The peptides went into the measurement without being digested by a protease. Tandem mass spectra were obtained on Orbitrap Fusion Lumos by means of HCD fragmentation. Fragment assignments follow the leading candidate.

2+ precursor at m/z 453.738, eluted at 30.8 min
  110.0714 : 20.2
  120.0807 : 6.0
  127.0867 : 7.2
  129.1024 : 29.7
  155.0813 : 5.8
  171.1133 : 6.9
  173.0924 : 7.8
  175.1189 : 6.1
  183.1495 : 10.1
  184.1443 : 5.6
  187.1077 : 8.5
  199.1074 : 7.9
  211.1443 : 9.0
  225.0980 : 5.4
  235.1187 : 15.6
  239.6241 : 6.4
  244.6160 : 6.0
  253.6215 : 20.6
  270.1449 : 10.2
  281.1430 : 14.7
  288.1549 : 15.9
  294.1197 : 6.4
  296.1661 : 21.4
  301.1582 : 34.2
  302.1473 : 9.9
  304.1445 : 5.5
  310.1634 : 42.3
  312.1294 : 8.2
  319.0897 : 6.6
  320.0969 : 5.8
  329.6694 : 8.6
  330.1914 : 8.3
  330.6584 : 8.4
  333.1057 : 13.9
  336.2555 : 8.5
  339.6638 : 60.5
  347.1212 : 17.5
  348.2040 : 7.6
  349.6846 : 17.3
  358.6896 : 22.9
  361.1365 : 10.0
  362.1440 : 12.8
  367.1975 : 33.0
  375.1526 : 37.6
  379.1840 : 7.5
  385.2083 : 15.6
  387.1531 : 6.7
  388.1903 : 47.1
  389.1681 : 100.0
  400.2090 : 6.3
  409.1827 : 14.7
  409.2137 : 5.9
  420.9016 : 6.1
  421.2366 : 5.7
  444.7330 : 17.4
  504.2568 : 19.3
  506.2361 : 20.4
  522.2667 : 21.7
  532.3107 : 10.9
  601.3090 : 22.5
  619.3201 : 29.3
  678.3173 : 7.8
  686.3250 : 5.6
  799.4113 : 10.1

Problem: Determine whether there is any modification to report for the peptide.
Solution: No, nothing to report.

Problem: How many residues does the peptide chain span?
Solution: 9 residues.

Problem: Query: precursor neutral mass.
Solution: Neutral mass = 2 × (m/z − 1.00728) = 905.461 Da.

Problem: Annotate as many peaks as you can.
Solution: 110.0714 is Imm-H; 171.1133 is internal PT-CO; 173.0924 is y2-H2O; 183.1495 is a2; 199.1074 is internal PT; 211.1443 is b2; 225.0980 is internal HS; 235.1187 is internal PH; 270.1449 is y3-H2O; 288.1549 is y3; 294.1197 is internal HSS-H2O; 301.1582 is b6-H2O²⁺; 310.1634 is b6²⁺; 312.1294 is internal HSS; 330.1914 is b3-H2O; 339.6638 is y7-H2O²⁺; 348.2040 is b3; 349.6846 is b7-H2O²⁺; 358.6896 is b7²⁺; 367.1975 is y4-H2O; 385.2083 is y4; 388.1903 is y8-H2O²⁺; 400.2090 is b8-H2O²⁺; 409.1827 is internal PHSS; 409.2137 is b8²⁺; 444.7330 is precursor-H2O²⁺; 504.2568 is b5-H2O; 506.2361 is internal PHSSP; 522.2667 is b5; 601.3090 is b6-H2O; 619.3201 is b6; 678.3173 is y7-H2O; 799.4113 is b8-H2O

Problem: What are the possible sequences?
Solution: {"LPHSSPPTA": 0.99}

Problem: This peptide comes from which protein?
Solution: Protein scribble homolog (SCRIB, Q14160), residues 959 to 967.